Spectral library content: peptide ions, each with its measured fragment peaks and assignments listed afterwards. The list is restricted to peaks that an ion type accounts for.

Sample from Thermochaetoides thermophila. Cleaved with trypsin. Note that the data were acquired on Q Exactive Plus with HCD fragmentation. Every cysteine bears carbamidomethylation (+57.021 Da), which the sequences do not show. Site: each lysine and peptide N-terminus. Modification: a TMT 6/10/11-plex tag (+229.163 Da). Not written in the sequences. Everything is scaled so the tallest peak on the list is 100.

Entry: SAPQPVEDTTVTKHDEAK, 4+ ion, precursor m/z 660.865
169.133 = 16.8 <internal PV-CO> / 197.128 = 3.6 <internal PV>
230.170 = 15.7 <cleaved tag> / 326.170 = 6.9 <internal PVE>
376.274 = 10.5 <y1> / 388.238 = 40.1 <b2>
441.196 = 6.8 <internal PVED> / 447.312 = 6.0 <y2>
485.289 = 3.6 <b3> / 529.974 = 6.6 <y10+++>
576.352 = 12.5 <y3> / 585.354 = 9.9 <a4>
593.350 = 9.9 <y6++> / 613.349 = 100.0 <b4>
643.875 = 21.0 <y7++> / 656.367 = 4.7 <precursor-H2O++++>
656.609 = 4.1 <precursor-NH3++++> / 676.704 = 12.9 <y14+++>
691.383 = 13.3 <y4> / 693.412 = 14.3 <y8++>
743.933 = 28.3 <y9++> / 785.950 = 4.8 <y10-NH3++>
794.457 = 22.6 <y10++> / 809.469 = 7.4 <b6>
828.442 = 14.1 <y5> / 851.971 = 29.0 <y11++>
907.489 = 13.8 <y12-H2O++> / 916.492 = 58.8 <y12++>
966.026 = 10.6 <y13++> / 1005.547 = 5.0 <y14-H2O++>
1014.550 = 29.8 <y14++> / 1053.542 = 5.5 <b8>
Certainty: 99%

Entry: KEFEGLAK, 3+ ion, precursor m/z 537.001
230.170 = 98.1 <cleaved tag> / 294.217 = 17.7 <b1++>
358.738 = 71.2 <b2++> / 376.275 = 51.4 <y1>
432.273 = 36.0 <b3++> / 447.312 = 71.3 <y2>
496.794 = 100.0 <b4++> / 525.305 = 67.9 <b5++>
530.999 = 39.8 <precursor-H2O+++> / 543.369 = 27.2 <y3-NH3>
560.395 = 20.4 <y3> / 581.846 = 53.6 <b6++>
617.369 = 45.4 <b7++> / 617.418 = 89.9 <y4>
716.474 = 7.5 <b2> / 746.461 = 37.6 <y5>
893.531 = 28.5 <y6> / 992.583 = 8.4 <b4>
1022.571 = 17.5 <y7> / 1049.604 = 13.9 <b5>
1162.686 = 10.4 <b6> / 1233.730 = 7.8 <b7>
Certainty: 99%

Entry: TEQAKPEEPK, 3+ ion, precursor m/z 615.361
230.170 = 76.3 <cleaved tag> / 331.217 = 12.8 <b1>
376.274 = 8.8 <y1> / 460.259 = 14.6 <b2>
473.327 = 71.5 <y2> / 508.809 = 89.9 <b5++>
584.360 = 7.5 <y3-H2O> / 588.315 = 28.5 <b3>
593.362 = 10.8 <y6++> / 602.369 = 19.5 <y3>
609.361 = 31.4 <precursor-H2O+++> / 621.855 = 33.5 <b7++>
628.886 = 9.3 <y7++> / 659.353 = 15.0 <b4>
686.378 = 57.0 <b8++> / 692.911 = 17.7 <y8++>
757.434 = 20.9 <y9++> / 828.465 = 100.0 <y5>
1016.612 = 12.2 <b5>
Certainty: 99%

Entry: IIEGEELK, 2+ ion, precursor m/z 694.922
230.170 = 100.0 <cleaved tag> / 315.258 = 34.9 <a1>
343.253 = 56.6 <b1> / 376.275 = 46.7 <y1>
428.344 = 5.7 <a2> / 456.338 = 31.2 <b2>
489.358 = 27.7 <y2> / 585.380 = 31.7 <b3>
618.401 = 18.8 <y3> / 642.400 = 5.6 <b4>
685.919 = 14.0 <precursor-H2O++> / 747.444 = 7.8 <y4>
771.443 = 16.0 <b5> / 804.465 = 43.7 <y5>
872.493 = 5.8 <a6> / 900.486 = 31.1 <b6>
933.508 = 42.8 <y6> / 1013.571 = 19.0 <b7>
1046.591 = 70.0 <y7>
Certainty: 99%

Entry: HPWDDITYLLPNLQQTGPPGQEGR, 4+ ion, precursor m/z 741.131
110.071 = 5.4 <immonium H> / 136.075 = 23.2 <immonium Y>
159.091 = 4.7 <immonium W> / 175.119 = 5.8 <y1>
184.108 = 4.4 <internal PN-CO> / 212.103 = 37.2 <internal PN>
230.170 = 10.9 <cleaved tag> / 232.140 = 8.6 <y2>
265.117 = 5.7 <internal TY> / 322.161 = 4.7 <y6++>
325.186 = 23.2 <internal LPN> / 361.181 = 4.1 <y3>
367.228 = 22.3 <b1> / 370.687 = 15.8 <y7++>
383.196 = 6.9 <b4++> / 440.710 = 44.4 <b5++>
453.245 = 13.6 <internal PNLQ> / 497.252 = 15.9 <b6++>
514.192 = 4.4 <internal PWDD> / 538.771 = 100.0 <b7-H2O++>
546.263 = 8.4 <y5> / 547.776 = 34.9 <b7++>
581.304 = 6.6 <internal PNLQQ> / 620.303 = 40.2 <b8-H2O++>
629.308 = 22.3 <b8++> / 643.314 = 31.0 <y6>
685.850 = 19.1 <b9++> / 722.355 = 6.6 <y7-H2O>
723.342 = 6.2 <y7-NH3> / 730.865 = 4.0 <y14-H2O++>
731.361 = 6.0 <y14-NH3++> / 765.388 = 6.9 <b4>
797.389 = 59.0 <y8> / 880.415 = 21.9 <b5>
898.437 = 47.4 <y9> / 993.498 = 10.1 <b6>
1008.488 = 6.3 <y10-H2O> / 1009.471 = 9.1 <y10-NH3>
1026.496 = 28.3 <y10> / 1076.535 = 13.9 <b7-H2O>
1094.545 = 11.8 <b7> / 1137.525 = 5.6 <y11-NH3>
1154.552 = 9.8 <y11> / 1257.611 = 10.6 <b8>
1370.693 = 9.6 <b9> / 1483.782 = 5.6 <b10>
Certainty: 99%